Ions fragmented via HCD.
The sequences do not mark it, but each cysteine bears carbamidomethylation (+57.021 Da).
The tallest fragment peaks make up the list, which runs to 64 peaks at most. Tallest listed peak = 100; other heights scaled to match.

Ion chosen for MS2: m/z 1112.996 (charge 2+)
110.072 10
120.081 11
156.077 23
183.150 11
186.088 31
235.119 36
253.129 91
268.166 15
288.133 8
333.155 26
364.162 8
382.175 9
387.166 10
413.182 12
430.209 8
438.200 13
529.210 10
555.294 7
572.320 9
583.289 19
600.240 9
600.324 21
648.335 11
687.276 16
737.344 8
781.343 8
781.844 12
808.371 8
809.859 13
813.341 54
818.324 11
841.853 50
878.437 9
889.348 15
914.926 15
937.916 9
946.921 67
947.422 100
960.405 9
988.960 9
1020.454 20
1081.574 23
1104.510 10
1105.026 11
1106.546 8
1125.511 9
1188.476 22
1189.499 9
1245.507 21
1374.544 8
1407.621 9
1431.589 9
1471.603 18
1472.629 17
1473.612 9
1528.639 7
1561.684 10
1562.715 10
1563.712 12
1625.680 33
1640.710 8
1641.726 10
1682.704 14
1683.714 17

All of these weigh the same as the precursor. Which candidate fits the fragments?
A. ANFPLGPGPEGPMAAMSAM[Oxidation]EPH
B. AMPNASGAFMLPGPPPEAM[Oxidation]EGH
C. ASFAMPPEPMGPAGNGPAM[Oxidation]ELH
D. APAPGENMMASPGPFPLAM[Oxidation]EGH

A (ANFPLGPGPEGPMAAMSAM[Oxidation]EPH).

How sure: near certain
Identified fragments: imm H at 110.072 | imm F at 120.081 | y1 at 156.077 | b2 at 186.088 | y2-H2O at 235.119 | y2 at 253.129 | internal PLG at 268.166 | b3 at 333.155 | y3-H2O at 364.162 | y3 at 382.175 | b4-NH3 at 413.182 | b4 at 430.209 | internal PGPEG at 438.200 | y4 at 529.210 | a6 at 572.320 | b6-NH3 at 583.289 | y5 at 600.240 | b6 at 600.324 | y6 at 687.276 | y16-CH4SO++ at 781.343 | y16-CH4SO++ isotope at 781.844 | y17-CH4SO++ at 809.859 | y16++ at 813.341 | y7 at 818.324 | y17++ at 841.853 | y8 at 889.348 | y19-CH4SO++ at 914.926 | y19-H2O++ at 937.916 | y19++ at 946.921 | y19++ isotope at 947.422 | y9 at 960.405 | y20++ at 1020.454 | y11 at 1188.476 | y12 at 1245.507 | y13 at 1374.544 | y14 at 1471.603 | y15 at 1528.639 | y16-CH4SO at 1561.684 | y16 at 1625.680 | y17 at 1682.704 | y17 isotope at 1683.714